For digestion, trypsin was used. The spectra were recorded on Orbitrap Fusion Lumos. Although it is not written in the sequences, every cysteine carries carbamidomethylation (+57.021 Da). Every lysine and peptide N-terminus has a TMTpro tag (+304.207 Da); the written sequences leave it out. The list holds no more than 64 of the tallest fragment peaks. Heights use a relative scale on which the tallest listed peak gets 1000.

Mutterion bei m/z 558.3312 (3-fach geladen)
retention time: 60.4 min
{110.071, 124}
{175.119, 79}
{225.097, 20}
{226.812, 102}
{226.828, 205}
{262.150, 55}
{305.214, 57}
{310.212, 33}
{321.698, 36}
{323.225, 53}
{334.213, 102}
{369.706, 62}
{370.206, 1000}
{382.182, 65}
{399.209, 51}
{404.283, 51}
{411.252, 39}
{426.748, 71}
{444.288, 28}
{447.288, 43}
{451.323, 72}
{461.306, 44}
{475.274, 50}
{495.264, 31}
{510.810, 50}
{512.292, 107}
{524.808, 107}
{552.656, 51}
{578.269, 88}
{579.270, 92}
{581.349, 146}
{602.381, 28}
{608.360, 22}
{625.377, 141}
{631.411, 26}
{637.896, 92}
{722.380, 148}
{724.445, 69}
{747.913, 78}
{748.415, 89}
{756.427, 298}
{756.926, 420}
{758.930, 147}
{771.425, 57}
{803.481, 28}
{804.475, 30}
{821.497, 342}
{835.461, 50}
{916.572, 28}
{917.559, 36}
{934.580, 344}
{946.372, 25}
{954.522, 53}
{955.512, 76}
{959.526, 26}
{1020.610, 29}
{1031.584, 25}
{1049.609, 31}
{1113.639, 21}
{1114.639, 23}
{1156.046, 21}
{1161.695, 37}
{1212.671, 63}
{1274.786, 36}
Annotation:
175.119	y1
262.150	y2
399.209	y3
512.292	y4
625.377	y5
724.445	y6
821.497	y7
411.252	y7 2+
934.580	y8
1049.609	y9
1212.671	y10
370.206	b3 2+
426.748	b4 2+
475.274	b5 2+
524.808	b6 2+
1161.695	b7
581.349	b7 2+
1274.786	b8
637.896	b8 2+
382.182	y3-NH3
495.264	y4-NH3
803.481	y7-H2O
804.475	y7-NH3
916.572	y8-H2O
917.559	y8-NH3
722.380	b3-NH3
835.461	b4-NH3
1031.584	b6-NH3
552.656	prec-NH3 3+
225.097	internal-HS
310.212	internal-LPV
110.071	immonium H
305.214	tag ion
Sequence: RYDLPVILHSR (99%)
Calculated mass: 1671.9745 Da
Precursor error: -1.6 ppm
Share of listed intensity explained: 59%
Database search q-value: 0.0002
Observed mass: 1671.972 Da
Order not fixed by the main ion series: none